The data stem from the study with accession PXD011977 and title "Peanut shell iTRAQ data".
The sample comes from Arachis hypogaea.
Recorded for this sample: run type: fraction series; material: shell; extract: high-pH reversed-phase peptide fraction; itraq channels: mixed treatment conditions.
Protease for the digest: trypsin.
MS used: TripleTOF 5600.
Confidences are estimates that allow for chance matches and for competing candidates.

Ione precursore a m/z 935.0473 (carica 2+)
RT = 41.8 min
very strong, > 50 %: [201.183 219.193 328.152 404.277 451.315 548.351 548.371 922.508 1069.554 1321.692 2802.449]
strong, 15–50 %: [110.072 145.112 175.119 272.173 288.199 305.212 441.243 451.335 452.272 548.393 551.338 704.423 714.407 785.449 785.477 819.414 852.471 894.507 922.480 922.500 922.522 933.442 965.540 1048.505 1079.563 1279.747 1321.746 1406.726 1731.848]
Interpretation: (itraq8)-VWFDLNEIPK(itraq8)
Confidence in the match: 85%
Competing matches: (itraq8)-VERFEGSVLPK(itraq8), 15%
More than one peptide fits the precursor and some of the fragments.
Elemental formula: C75[13C]14H137N19[15N]2O22
Error: +7.6 ppm
Share of listed intensity explained: 25%
Order not fixed by the main ion series: W2-D4, E7-I8
Fragment matches, taking the likeliest candidate:
404.277,b1
548.371,y2
1321.692,b8
451.315,y1
305.212,intact tag
852.471,b4
1079.563,b6
965.540,b5